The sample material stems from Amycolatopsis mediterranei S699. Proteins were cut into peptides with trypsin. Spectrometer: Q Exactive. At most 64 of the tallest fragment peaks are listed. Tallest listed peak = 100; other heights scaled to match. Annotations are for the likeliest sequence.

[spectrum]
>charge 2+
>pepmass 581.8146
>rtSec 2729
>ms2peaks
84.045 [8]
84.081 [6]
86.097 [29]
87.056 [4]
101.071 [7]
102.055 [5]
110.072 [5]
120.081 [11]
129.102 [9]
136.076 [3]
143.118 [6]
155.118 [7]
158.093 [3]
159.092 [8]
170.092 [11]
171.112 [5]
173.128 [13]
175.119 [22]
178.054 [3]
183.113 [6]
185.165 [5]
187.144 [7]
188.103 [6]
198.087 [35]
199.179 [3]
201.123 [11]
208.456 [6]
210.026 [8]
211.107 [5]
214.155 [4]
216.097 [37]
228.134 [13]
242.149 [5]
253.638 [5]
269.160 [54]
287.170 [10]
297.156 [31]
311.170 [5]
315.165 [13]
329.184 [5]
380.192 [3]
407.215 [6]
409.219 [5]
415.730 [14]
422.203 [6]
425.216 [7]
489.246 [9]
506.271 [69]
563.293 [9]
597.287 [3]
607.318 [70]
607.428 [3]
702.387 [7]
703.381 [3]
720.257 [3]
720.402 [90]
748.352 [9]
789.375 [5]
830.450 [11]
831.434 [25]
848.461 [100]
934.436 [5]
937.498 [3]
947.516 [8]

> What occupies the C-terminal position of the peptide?
Residue: arginine (R).

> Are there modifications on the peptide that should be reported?
No, nothing to report.

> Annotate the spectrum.
175.119 -> y1 +R, 409.219 -> y3 +SF, 506.271 -> y4 +P, 607.318 -> y5 +T, 720.402 -> y6 +L, 848.461 -> y7 +Q, 216.097 -> b3 +GGT, 315.165 -> b4 +V, 158.093 -> y1-NH3, 489.246 -> y4-NH3, 702.387 -> y6-H2O, 703.381 -> y6-NH3, 830.450 -> y7-H2O, 831.434 -> y7-NH3, 415.730 -> y7-H2O 2+, 198.087 -> b3-H2O, 297.156 -> b4-H2O, 425.216 -> b5-H2O, 87.056 -> a2, 188.103 -> a3, 287.170 -> a4, 173.128 -> internal-TV-CO, 183.113 -> internal-TV-H2O, 201.123 -> internal-TV, 214.155 -> internal-QL-CO, 228.134 -> internal-VQ, 242.149 -> internal-QL, 311.170 -> internal-TVQ-H2O, 329.184 -> internal-TVQ, 84.045 -> imm. Q-NH3, 86.097 -> imm. L/I, 101.071 -> imm. Q, 120.081 -> imm. F

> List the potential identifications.
GGTVQLTPSFR
Match probability: 99%
Runners-up: n/a